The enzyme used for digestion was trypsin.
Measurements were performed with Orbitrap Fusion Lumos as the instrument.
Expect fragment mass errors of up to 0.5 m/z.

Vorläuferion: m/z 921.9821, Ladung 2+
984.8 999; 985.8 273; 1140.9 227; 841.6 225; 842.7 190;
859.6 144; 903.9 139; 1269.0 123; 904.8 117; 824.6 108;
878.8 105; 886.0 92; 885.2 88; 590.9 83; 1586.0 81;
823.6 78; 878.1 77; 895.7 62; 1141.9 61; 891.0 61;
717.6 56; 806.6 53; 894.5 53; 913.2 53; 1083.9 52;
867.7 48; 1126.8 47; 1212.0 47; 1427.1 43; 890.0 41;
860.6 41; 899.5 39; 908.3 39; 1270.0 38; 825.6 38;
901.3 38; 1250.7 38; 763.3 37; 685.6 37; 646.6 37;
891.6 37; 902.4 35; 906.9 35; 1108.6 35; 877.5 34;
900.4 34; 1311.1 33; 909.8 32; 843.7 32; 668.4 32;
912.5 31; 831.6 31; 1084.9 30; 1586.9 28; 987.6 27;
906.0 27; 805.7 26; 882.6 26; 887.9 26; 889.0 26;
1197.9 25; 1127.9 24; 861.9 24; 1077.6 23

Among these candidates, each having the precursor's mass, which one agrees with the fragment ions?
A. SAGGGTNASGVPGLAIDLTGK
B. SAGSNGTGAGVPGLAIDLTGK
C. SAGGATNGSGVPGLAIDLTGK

Choice B, SAGSNGTGAGVPGLAIDLTGK. Matches among the b and y ions: 12 for A, 16 for B and 12 for C.

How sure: almost certain
Identified fragments: y10 (984.8); y10 M+1 (985.8); y12 (1140.9); b11-H2O (841.6); b11 (859.6); y14 (1269.0); y20++ (878.8); y12 M+1 (1141.9); y7 (717.6); p-H2O++ (913.2); y11 (1083.9); b14 (1126.8); y13 (1212.0); y16 (1427.1); b11 M+1 (860.6); y14 M+1 (1270.0); y6 (646.6); a11 (831.6); y11 M+1 (1084.9); b15 (1197.9); b14 M+1 (1127.9)